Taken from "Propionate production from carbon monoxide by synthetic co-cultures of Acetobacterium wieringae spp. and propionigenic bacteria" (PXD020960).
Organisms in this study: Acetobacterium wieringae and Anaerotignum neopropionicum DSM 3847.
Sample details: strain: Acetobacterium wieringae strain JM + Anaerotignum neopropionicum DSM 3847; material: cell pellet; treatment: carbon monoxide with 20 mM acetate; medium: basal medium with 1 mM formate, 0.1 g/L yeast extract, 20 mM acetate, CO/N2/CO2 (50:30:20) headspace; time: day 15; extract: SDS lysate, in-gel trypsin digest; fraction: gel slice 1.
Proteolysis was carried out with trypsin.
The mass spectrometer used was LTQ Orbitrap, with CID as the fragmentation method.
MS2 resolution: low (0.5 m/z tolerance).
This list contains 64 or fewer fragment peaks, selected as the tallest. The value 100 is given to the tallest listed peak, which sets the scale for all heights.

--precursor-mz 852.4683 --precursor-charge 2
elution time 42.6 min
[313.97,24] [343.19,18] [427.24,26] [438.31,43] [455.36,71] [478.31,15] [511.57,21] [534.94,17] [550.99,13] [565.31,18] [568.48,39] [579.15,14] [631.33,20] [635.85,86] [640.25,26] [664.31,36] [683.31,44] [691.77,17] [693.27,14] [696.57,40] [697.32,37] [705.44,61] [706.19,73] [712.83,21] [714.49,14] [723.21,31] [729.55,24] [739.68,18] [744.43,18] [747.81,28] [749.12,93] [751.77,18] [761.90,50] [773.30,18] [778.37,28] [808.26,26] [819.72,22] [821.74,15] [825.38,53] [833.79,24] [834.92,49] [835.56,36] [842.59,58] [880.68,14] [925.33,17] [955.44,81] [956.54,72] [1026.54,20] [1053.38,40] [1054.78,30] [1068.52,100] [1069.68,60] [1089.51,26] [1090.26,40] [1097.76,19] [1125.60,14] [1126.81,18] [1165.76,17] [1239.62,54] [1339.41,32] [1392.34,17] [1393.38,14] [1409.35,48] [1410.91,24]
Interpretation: LKEDENIIIGNVALY - 0.99
Molecular formula: C77H126N18O25
Cleavages seen: 7 of 14
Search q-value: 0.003
From protein: Ferredoxin-dependent glutamate synthase 1 (gltB_2, A0A136WEB2)
Specificity: one end was not made by the enzyme
Order not fixed by the main ion series: L1-E5, N6-I8, V12-A13
Interpreted peaks:
1068.52  b9
749.12  y7
955.44  b8
705.44  b13^2
1069.68  b9 M+1
1239.62  b11
761.90  b14^2
1089.51  y10
343.19  a3
534.94  b9^2
478.31  b8^2
1125.60  b10
579.15  y5